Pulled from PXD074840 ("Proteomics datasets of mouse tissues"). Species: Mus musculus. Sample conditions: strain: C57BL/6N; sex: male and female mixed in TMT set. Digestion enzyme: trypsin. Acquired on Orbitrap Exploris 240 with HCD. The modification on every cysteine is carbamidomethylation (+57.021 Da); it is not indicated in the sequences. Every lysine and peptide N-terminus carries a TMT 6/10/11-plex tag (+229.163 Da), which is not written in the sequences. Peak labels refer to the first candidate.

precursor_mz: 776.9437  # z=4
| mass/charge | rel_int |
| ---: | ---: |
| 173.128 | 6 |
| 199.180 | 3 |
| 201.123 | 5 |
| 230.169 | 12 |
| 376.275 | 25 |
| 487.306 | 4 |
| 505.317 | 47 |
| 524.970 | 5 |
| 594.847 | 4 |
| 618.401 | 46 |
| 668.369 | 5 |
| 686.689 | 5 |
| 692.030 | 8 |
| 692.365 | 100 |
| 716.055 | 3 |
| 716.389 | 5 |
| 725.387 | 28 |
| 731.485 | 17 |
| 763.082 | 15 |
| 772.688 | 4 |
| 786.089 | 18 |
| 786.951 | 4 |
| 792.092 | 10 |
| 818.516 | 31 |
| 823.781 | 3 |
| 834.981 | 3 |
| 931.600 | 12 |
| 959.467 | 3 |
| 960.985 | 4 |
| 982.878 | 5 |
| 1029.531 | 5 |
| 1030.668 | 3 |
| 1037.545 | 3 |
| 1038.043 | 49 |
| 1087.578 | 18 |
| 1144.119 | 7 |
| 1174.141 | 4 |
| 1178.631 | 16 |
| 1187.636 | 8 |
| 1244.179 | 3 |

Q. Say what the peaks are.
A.
y1 +K: 376.275
y2 +E: 505.317
y3 +L: 618.401
y4 +L: 731.485
y5 +S: 818.516
y6 +L: 931.600
y7 +V: 1030.668
y16+++: 716.389
b6++: 594.847
b9++ +LRD: 786.951
b9+++: 524.970
b13++: 1038.043
b13+++: 692.365
b14++ +V: 1087.578
b14+++: 725.387
b15++ +L: 1144.119
b15+++: 763.082
b16++ +S: 1187.636
b16+++: 792.092
b17++ +L: 1244.179
y2-H2O: 487.306
b10-NH3++: 834.981
b13-NH3++: 1029.531
b16-H2O++: 1178.631
precursor-NH3++++: 772.688
int. LS-CO: 173.128
int. LS: 201.123
cleaved tag: 230.169

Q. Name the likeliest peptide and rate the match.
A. EKIETELRDICNDVLSLLEK
Est. probability: 99%

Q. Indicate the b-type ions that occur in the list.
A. b6, b9, b13, b14, b15, b16 and b17.

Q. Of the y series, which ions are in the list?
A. y1, y2, y3, y4, y5, y6, y7 and y16.

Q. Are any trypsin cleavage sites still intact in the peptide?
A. It contains 2, located after K2 and R8.

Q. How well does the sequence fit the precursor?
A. From the calculated m/z, 776.9425, an error of +1.6 ppm follows.